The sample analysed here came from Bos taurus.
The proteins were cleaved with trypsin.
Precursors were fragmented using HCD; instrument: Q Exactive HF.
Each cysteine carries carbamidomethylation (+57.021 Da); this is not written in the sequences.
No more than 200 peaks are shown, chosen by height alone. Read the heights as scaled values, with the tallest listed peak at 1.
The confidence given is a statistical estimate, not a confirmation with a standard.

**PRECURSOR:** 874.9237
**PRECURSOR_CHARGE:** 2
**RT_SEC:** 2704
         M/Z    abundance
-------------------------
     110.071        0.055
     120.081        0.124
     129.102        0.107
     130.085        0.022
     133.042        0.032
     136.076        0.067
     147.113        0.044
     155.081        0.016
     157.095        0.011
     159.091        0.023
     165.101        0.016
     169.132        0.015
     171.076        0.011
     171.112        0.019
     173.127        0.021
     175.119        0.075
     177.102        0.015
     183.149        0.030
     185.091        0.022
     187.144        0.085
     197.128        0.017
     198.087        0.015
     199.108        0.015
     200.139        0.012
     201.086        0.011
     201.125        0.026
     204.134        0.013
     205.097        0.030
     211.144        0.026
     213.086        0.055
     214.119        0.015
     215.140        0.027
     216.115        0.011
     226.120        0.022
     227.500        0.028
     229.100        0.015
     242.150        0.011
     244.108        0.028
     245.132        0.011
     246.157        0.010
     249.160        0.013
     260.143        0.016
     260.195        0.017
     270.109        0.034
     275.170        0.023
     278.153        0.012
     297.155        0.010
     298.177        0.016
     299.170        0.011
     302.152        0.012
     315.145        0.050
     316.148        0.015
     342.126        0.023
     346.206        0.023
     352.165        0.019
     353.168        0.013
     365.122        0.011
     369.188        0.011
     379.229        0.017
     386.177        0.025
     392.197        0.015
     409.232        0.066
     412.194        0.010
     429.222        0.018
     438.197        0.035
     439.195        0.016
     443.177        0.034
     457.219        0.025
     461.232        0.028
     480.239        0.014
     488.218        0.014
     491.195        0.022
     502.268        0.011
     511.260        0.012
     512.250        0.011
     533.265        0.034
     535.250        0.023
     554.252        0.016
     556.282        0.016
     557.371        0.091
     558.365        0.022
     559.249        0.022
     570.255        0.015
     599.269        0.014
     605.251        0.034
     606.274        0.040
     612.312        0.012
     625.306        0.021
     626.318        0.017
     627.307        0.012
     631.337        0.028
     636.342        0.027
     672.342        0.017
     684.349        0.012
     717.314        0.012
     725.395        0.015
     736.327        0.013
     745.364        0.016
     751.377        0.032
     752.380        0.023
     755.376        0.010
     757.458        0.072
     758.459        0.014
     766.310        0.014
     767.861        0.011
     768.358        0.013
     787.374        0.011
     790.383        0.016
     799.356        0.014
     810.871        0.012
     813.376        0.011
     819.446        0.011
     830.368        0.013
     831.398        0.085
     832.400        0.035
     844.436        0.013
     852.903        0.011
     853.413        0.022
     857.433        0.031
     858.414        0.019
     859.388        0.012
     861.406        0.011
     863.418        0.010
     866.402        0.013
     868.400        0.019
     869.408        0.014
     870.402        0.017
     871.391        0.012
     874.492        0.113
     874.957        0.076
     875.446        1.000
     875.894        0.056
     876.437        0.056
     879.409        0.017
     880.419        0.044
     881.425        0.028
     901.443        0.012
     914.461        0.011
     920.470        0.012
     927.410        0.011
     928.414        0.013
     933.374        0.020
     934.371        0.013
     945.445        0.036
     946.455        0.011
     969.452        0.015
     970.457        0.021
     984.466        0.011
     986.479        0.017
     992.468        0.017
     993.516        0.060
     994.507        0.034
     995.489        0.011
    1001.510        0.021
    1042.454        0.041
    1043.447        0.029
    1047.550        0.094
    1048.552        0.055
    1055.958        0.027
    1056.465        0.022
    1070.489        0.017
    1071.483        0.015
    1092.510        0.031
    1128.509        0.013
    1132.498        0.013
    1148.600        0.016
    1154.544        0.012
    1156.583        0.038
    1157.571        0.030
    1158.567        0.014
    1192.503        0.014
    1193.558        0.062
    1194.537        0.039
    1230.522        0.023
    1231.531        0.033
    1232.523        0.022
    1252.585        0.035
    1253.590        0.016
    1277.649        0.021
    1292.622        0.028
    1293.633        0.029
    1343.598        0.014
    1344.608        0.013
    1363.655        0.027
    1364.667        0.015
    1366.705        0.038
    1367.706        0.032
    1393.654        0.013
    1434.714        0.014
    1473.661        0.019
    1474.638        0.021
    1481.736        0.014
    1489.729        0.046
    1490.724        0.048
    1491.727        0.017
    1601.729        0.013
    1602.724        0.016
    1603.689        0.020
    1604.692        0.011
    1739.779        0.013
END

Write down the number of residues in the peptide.
Peptide length = 17 residues.

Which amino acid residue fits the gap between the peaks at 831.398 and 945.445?
The interval measures 114.047 and matches asparagine (N), residue mass 114.043.

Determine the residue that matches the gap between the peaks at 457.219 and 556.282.
The interval measures 99.063 and matches valine (V), residue mass 99.068.

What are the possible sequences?
GWAAAVTFNPQAGAEMK
Probability correct: 99%

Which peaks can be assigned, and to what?
120.081 = imm F, 129.102 = y1-18, 831.398 = y8, 1193.558 = y11, 315.145 = b3, 147.113 = y1, 945.445 = y9, 832.400 = y8 M+1, 1092.510 = y10, 1293.633 = y12 M+1, 244.108 = b2, 1292.622 = y12, 1363.655 = y13, 386.177 = b4, 457.219 = b5, 159.091 = imm W, 535.250 = y5, 130.085 = y1-17, 429.222 = a5, 1602.724 = b16, 260.143 = y2-18, 556.282 = b6, 316.148 = b3 M+1, 1364.667 = y13 M+1, 1434.714 = y14, 928.414 = y9-17, 866.402 = p-17^2+, 278.153 = y2, 717.314 = y7-17, 813.376 = y8-18, 946.455 = y9 M+1, 216.115 = a2
Probably mixed in: FGFCPMAAHEEICTTNEGVMYR [z=3] - 175.119 = y1, 205.097 = b2, 352.165 = b3, 625.306 = y5, 868.400 = y7, 1070.489 = y9, 1230.522 = y10, 1343.598 = y11